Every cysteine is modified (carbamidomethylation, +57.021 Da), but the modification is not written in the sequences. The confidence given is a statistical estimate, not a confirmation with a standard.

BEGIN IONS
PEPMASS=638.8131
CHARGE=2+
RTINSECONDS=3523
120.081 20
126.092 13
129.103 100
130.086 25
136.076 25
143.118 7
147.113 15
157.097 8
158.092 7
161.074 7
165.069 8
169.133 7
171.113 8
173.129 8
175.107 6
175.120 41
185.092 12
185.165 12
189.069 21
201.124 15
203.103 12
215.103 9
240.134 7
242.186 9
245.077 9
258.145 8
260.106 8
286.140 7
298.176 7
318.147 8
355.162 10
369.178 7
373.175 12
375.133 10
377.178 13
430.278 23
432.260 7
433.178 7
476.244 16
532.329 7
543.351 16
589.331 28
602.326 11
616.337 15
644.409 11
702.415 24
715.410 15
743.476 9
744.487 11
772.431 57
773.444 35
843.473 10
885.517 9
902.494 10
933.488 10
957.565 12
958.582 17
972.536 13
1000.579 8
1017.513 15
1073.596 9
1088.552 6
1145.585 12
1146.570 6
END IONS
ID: MGADEAILVSDR
Chance of being right: 0.99
Modifications: none; Calculated mass: 1275.6129 Da; Mass error: -1.0 ppm; Matched intensity: 27%; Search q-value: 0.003; Measured neutral mass: 1275.612 Da; Peptide ends: one end was not made by the enzyme; Residues whose order the peaks leave open: S10-D11
Peak assignments: 175.120 y1 +R; 377.178 y3 +SD; 476.244 y4 +V; 589.331 y5 +L; 702.415 y6 +I; 773.444 y7 +A; 902.494 y8 +E; 1017.513 y9 +D; 1088.552 y10 +A; 1145.585 y11 +G; 189.069 b2 +MG; 260.106 b3 +A; 375.133 b4 +D; 158.092 y1-NH3; 161.074 a2

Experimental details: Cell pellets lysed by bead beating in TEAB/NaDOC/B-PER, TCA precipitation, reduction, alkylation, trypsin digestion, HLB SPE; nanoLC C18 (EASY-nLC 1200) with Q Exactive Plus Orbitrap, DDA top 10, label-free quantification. Recorded for this sample: organism: Clostridium kluyveri-dominated enrichment culture; material: cell pellet; medium: mineral medium. The protease here was trypsin. Frag. method: HCD.